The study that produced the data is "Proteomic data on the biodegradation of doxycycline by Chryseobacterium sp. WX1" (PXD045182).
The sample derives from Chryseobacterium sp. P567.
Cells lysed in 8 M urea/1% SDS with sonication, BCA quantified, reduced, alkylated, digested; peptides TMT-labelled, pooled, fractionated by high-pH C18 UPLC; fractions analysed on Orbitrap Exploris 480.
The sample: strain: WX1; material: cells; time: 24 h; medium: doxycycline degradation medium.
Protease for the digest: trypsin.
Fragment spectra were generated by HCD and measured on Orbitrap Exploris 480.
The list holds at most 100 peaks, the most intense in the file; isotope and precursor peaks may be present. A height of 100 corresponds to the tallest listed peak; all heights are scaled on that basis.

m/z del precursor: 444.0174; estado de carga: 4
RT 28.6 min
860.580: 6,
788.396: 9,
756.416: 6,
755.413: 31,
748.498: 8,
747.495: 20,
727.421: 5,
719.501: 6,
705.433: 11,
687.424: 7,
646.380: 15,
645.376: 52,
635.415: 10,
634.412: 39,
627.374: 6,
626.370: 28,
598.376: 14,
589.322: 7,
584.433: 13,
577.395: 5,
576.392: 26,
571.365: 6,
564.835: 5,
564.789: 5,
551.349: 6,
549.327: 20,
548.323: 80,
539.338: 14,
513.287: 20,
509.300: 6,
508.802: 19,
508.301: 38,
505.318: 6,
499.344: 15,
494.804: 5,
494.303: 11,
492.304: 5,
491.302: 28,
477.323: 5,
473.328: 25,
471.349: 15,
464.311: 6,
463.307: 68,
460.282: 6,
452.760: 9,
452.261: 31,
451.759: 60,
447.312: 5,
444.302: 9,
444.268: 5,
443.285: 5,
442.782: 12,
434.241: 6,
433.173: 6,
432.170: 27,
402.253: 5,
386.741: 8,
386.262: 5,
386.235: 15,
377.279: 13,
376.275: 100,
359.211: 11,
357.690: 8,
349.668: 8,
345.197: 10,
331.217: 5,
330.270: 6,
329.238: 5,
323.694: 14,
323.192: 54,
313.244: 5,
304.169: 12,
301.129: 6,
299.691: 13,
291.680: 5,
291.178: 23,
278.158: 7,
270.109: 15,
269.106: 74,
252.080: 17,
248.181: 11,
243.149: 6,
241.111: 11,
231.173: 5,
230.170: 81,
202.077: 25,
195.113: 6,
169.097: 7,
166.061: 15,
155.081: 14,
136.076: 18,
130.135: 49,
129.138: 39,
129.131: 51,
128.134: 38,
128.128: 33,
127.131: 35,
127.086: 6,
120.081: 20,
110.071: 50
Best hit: MHYIK[+229.1629]LLPGDK[+229.1629]
Match confidence: 99%
Chemical formula: C77[13C]8H139N17[15N]2O19S | Calculated mass: 1772.0424 Da | Mass error: -1.1 ppm | Share of listed intensity explained: 64% | Precursor neutral mass: 1772.040 Da
Labelled peaks:
- 110.07: imm. H
- 127.09: int. PG-CO
- 127.13: tag reporter
- 128.13: tag reporter
- 128.13: tag reporter
- 129.13: tag reporter
- 129.14: tag reporter
- 130.14: tag reporter
- 136.08: imm. Y
- 155.08: int. PG
- 230.17: whole tag
- 231.17: whole tag 13C
- 241.11: a2
- 269.11: b2
- 270.11: int. PGD
- 301.13: int. HY
- 323.19: y4++
- 323.69: y4++ 13C
- 376.28: y1
- 377.28: y1 13C
- 432.17: b3
- 433.17: b3 13C
- 451.76: b5++
- 452.26: b5++ 13C
- 452.76: b5++ 13C2
- 471.35: int. IK[+229.1629]
- 491.30: y2
- 492.30: y2 13C
- 508.30: b6++
- 508.80: b6++ 13C
- 509.30: b6++ 13C2
- 548.32: y3
- 549.33: y3 13C
- 584.43: int. IK[+229.1629]L
- 634.41: int. YIK[+229.1629]
- 635.42: int. YIK[+229.1629] 13C
- 645.38: y4
- 646.38: y4 13C
- 747.50: int. YIK[+229.1629]L
- 748.50: int. YIK[+229.1629]L 13C